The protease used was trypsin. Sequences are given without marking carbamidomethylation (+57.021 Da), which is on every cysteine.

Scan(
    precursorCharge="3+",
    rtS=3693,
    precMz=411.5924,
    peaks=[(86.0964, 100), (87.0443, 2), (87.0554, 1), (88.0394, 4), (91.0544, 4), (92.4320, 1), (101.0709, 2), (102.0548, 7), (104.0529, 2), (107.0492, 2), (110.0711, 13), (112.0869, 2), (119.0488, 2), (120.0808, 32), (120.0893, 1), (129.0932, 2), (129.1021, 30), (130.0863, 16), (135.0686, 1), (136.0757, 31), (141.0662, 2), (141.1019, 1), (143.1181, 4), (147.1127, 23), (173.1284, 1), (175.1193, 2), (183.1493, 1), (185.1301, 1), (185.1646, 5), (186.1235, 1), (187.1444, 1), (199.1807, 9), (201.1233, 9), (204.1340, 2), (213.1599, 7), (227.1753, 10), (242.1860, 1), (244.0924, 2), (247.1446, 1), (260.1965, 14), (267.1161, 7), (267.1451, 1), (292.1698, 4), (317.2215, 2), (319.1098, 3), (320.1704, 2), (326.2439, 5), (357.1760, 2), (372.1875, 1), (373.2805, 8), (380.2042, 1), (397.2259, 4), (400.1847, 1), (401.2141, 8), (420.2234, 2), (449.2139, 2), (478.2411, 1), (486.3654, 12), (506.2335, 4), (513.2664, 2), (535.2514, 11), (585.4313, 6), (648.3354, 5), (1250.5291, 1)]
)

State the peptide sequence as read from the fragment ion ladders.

The precursor m/z of 411.5924 at charge 3+ translates to a neutral mass of 1231.755 Da.

y fragments, read from the C-terminus, starting with one water and one proton (19.018):
y1 147.1127: +128.0949 = K
y2 260.1965: +113.0838 = L/I
y3 373.2805: +113.0840 = L/I
y4 486.3654: +113.0849 = L/I
y5 585.4313: +99.0659 = V
The whole peptide (MH+) lies 647.33 above the last y ion, matching an unresolved gap

b ladder (N-terminus first), start = proton (1.007):
b? 420.2234: +419.2161 = an unresolved gap
b? 535.2514: +115.0280 = D
b? 648.3354: +113.0840 = L/I

Reading, N- to C-terminus: [419.2161 Da]DLVLLLK (unresolved stretches are given as masses). I and L are not distinguished.

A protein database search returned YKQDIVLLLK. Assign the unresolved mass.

419.2161 Da is YKQ, whose residues add up to 419.217.
Peptide mass: 1231.754 Da (calculated).

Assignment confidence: 0.99
Annotation:
147.1127,y1+
260.1965,y2+
373.2805,y3+
187.1444,y3++
486.3654,y4+
585.4313,y5+
420.2234,b3+
535.2514,b4+
648.3354,b5+
129.1021,y1-H2O+
130.0863,y1-NH3+
242.1860,y2-H2O+
185.1646,int. IV-CO
199.1807,int. LL-CO
213.1599,int. IV
227.1753,int. LL
244.0924,int. QD
326.2439,int. IVL
357.1760,int. QDI
372.1875,int. KQD
86.0964,imm. L/I
88.0394,imm. D
101.0709,imm. Q
136.0757,imm. Y